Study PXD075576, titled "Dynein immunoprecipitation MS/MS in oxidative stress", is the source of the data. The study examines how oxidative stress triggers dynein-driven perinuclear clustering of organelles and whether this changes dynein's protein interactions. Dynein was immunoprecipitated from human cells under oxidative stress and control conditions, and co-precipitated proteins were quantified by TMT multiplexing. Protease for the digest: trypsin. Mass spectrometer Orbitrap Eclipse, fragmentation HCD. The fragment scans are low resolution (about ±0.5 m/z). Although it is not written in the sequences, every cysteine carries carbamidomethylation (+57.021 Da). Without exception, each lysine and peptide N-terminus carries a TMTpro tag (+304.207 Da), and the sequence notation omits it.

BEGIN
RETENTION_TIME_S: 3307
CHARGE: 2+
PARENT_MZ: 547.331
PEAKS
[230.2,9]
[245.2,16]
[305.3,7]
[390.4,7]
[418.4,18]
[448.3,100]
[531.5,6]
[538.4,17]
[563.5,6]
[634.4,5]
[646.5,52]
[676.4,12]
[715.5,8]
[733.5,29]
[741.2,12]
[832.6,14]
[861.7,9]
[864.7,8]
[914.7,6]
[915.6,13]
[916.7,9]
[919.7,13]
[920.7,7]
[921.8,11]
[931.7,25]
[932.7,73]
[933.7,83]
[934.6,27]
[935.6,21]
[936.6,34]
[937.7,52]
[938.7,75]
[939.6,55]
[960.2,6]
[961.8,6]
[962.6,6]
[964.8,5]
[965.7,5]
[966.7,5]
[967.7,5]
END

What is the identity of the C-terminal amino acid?
Arginine, R.

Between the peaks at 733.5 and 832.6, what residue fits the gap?
The spacing of 99.1 matches valine (V), whose residue mass is 99.1.

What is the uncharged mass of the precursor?
First m/z − 1.00728, then × 2: 1092.647 Da.

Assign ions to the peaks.
448.3 y4, 563.5 y5, 676.4 y6, 418.4 b1, 531.5 b2, 646.5 b3, 733.5 b4, 832.6 b5, 919.7 b6, 245.2 y2-NH3, 715.5 b4-H2O, 390.4 a1, 538.4 precursor-H2O^2, 920.7 b6+i

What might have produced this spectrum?
LLDSVSR (99%)

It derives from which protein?
Laminin subunit gamma-2 (LAMC2, Q13753), residues 851 to 857.

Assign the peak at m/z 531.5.
The m/z 531.5 peak is b2, meaning the first 2 residues (LL), charge 1+.